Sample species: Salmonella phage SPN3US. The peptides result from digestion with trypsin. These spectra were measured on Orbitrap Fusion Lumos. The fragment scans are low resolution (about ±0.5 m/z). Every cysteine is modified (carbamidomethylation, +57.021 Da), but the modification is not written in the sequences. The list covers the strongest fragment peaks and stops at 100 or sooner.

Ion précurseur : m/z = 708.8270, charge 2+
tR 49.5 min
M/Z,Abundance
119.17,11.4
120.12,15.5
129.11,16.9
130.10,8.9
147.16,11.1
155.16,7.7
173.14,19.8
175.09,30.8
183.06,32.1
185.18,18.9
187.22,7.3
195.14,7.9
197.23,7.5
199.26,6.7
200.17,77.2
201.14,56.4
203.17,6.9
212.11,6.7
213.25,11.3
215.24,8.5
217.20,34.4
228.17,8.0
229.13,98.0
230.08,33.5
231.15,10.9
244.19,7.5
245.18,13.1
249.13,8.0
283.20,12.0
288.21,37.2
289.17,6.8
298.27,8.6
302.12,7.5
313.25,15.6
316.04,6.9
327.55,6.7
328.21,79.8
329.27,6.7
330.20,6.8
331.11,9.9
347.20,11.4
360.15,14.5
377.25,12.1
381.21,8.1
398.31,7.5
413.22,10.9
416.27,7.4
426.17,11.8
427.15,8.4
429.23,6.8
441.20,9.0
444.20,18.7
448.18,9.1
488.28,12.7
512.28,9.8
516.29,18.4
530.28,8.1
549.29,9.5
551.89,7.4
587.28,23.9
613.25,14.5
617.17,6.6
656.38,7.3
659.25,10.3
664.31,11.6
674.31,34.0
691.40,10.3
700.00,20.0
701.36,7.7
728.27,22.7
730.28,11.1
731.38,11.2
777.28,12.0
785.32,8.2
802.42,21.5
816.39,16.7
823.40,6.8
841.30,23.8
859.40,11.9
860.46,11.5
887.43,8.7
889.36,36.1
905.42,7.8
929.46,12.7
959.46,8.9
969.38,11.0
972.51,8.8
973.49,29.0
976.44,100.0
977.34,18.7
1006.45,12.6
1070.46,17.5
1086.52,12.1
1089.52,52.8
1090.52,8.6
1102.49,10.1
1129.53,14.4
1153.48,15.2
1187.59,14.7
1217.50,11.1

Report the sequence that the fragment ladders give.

The neutral mass calculated from the precursor m/z 708.8270 and charge 2+ is 1415.639 Da.

From a start of water plus a proton (19.018), the y ions read from the C-terminal end:
y1 147.16: +128.14 = K/Q
y3 381.21: +234.05 = perhaps A + Y, or F + S, or H + P, or M(+15.99) + S (order unknown)
y4 512.28: +131.07 = M
y5 613.25: +100.97 = T
y6 728.27: +115.02 = D
y7 841.30: +113.03 = L/I
y8 969.38: +128.08 = K/Q
y9 1070.46: +101.08 = T
y10 1217.50: +147.04 = F
Delta mass, final y ion to intact peptide (MH+): 199.15 = perhaps A + K/Q (order unknown)

Starting from a proton (1.007), the b series reads from the N-terminus:
b2 200.17: +199.16 = perhaps A + K/Q (order unknown)
b3 347.20: +147.03 = F
b4 448.18: +100.98 = T
b 905.42: +457.24 = a gap, left open

The steps fix <199.16>FT(K/Q)LDTM<234.05>(K/Q), where a mass stands for residues that they leave open. Read L as L or I.

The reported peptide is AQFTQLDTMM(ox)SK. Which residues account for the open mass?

- AQ: calculated 199.096, observed 199.16
- M(ox)S: calculated 234.067, observed 234.05
Peptide mass: 1415.642 Da (calculated).

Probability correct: 98%
Fragment ions:
mz,ion
120.12,imm. F
129.11,y(1)-H2O
147.16,y(1)
183.06,b(2)-NH3
200.17,b(2)
330.20,b(3)-NH3
347.20,b(3)
381.21,y(3)
448.18,b(4)
512.28,y(4)
613.25,y(5)
700.00,precursor-H2O++
728.27,y(6)
823.40,y(7)-H2O
841.30,y(7)
887.43,b(8)-H2O
905.42,b(8)
969.38,y(8)
1070.46,y(9)
1217.50,y(10)